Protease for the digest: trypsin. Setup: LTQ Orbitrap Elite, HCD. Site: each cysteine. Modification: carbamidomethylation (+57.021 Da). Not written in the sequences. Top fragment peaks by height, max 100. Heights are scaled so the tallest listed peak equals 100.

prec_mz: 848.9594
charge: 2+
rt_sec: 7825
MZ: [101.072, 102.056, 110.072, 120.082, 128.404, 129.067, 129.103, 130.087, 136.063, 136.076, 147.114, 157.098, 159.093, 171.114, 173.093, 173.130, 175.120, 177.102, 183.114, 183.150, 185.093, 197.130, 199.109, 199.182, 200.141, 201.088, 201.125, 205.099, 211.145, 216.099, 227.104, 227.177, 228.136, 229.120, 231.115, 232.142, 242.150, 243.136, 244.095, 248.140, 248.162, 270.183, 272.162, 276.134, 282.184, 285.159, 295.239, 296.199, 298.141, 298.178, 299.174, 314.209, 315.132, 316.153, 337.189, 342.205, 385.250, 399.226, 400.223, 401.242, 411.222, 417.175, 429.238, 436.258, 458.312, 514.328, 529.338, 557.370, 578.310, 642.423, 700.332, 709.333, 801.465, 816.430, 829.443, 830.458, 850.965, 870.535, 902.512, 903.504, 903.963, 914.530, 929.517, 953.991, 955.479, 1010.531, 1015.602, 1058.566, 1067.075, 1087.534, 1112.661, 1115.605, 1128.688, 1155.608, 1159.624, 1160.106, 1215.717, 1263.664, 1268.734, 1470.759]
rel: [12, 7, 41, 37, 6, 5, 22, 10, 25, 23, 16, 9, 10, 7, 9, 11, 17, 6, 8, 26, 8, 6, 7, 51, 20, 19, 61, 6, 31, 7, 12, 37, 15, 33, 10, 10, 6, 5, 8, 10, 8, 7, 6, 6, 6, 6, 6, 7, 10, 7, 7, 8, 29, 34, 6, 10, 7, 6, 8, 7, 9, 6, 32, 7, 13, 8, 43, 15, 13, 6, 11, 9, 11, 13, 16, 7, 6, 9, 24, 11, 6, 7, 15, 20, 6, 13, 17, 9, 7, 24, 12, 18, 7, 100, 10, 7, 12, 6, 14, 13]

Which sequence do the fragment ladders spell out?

At charge 2+, a precursor m/z of 848.9594 gives a neutral mass of 1695.904 Da.

The y series is read from the C-terminus and starts from water plus a proton (19.018):
y1 175.120: +156.102 = R
y2 232.142: +57.022 = G
y4 458.312: +226.170 = tentatively L/I + L/I
y? 816.430: +358.118 = residues left unassigned
y? 929.517: +113.087 = L/I
y? 1058.566: +129.049 = E
y? 1155.608: +97.042 = P
y? 1470.759: +315.151 = residues left unassigned
Last y -> MH+ (whole peptide): 226.15 = tentatively L/I + L/I

b ions, from the N-terminus, starting at a proton (1.007):
b2 227.177: +226.170 = tentatively L/I + L/I
b3 314.209: +87.032 = S
b4 429.238: +115.029 = D

The complement of y 1155.608 lies 113.07 from b 429.238: L/I

From these steps alone: (226.170 Da)SDLPEL(358.118 Da)(226.170 Da)GR. Leu and Ile weigh the same, so both are written L.

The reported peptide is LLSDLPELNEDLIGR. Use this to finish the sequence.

226.170 Da is LL, whose residues add up to 226.168.
358.118 Da is NED, whose residues add up to 358.112.
226.170 Da is LI, whose residues add up to 226.168.
The peptide's calculated mass is 1695.904 Da.

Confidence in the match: 0.90
Labelled peaks: 102.06: imm E, 175.12: y1, 199.18: a2, 227.18: b2, 232.14: y2, 296.20: b3-H2O, 298.14: int. LSD-H2O, 314.21: b3, 316.15: int. LSD, 342.21: int. DLI, 399.23: int. DLIG, 401.24: a4, 411.22: b4-H2O, 429.24: b4, 458.31: y4, 578.31: y10^2, 816.43: y7, 929.52: y8, 1058.57: y9, 1155.61: y10, 1470.76: y13